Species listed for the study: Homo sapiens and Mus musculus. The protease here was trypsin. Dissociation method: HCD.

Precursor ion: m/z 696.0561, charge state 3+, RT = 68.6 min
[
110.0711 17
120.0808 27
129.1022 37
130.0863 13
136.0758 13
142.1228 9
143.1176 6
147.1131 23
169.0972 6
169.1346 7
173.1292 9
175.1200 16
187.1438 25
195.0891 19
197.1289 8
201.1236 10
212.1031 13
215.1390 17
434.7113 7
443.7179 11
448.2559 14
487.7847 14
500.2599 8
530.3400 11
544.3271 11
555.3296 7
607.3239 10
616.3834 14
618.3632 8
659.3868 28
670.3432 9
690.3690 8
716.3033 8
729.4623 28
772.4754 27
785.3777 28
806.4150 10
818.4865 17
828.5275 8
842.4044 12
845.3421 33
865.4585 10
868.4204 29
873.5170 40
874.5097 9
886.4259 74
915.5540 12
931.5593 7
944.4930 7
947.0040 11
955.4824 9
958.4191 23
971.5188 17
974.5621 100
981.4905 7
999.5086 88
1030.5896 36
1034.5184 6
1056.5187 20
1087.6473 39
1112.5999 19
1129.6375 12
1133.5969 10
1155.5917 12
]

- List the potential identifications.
  GRILDDDTIITTLENLKR (prob. 99%)

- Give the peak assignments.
  175.1200: y1+; 187.1438: internal-TI-CO; 197.1289: internal-TI-H2O; 215.1390: internal-TI; 434.7113: b8-H2O++; 443.7179: b8++; 487.7847: y8++; 500.2599: b9++; 530.3400: y4+; 544.3271: y9++; 555.3296: b5+; 607.3239: b11++; 659.3868: y5+; 670.3432: b6+; 772.4754: y6+; 785.3777: b7+; 868.4204: b8-H2O+; 873.5170: y7+; 886.4259: b8+; 971.5188: a9+; 974.5621: y8+; 981.4905: b9-H2O+; 999.5086: b9+; 1087.6473: y9+; 1112.5999: b10+
Probably mixed in: GHYTEGAELVDSVLDVVRK, 3+, precursor 696.36. Ions: 147.1131: y1+; 195.0891: b2+; 716.3033: b7+; 729.4623: y6+; 828.5275: y7+; 845.3421: b8+; 1030.5896: y9+